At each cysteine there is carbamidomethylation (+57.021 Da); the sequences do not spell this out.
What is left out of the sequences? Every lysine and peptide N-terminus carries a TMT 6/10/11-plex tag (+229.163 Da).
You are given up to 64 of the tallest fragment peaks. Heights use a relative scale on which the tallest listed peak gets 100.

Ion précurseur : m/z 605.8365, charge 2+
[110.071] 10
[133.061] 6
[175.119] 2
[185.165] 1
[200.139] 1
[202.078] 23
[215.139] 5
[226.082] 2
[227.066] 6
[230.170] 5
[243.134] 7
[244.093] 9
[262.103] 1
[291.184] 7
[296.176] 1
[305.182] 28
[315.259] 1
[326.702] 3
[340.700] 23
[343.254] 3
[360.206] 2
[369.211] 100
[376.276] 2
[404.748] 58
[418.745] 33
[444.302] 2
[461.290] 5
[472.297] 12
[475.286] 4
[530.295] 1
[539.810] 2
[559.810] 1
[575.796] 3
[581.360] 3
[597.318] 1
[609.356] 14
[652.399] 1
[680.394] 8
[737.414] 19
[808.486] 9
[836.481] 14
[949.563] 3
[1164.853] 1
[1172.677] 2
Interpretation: LEHAGVIEN
Conf.: very high
Monoisotopic mass: 1209.6556 Da | Cleavages seen: 8 of 8 | Neutral mass: 1209.658 Da | Cleavage: one end was not made by the enzyme
Assigned peaks:
133.061 y1+
262.103 y2+
343.254 b1+
472.297 b2+
609.356 b3+
680.394 b4+
340.700 b4++
737.414 b5+
369.211 b5++
836.481 b6+
418.745 b6++
949.563 b7+
475.286 b7++
539.810 b8++
244.093 y2-H2O+
360.206 b5-H2O++
315.259 a1+
444.302 a2+
581.360 a3+
652.399 a4+
808.486 a6+
597.318 precursor-NH3++
215.139 IE-CO internal
243.134 IE internal
110.071 imm. H
230.170 tag ion

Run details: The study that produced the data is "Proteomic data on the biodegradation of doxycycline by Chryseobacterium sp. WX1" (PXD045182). The analysed material came from Chryseobacterium sp. P567. Recorded for this sample: strain: WX1; material: cells; time: 24 h; medium: doxycycline degradation medium. Proteins were subjected to digestion with trypsin. How were the spectra acquired? On Orbitrap Exploris 480, using HCD.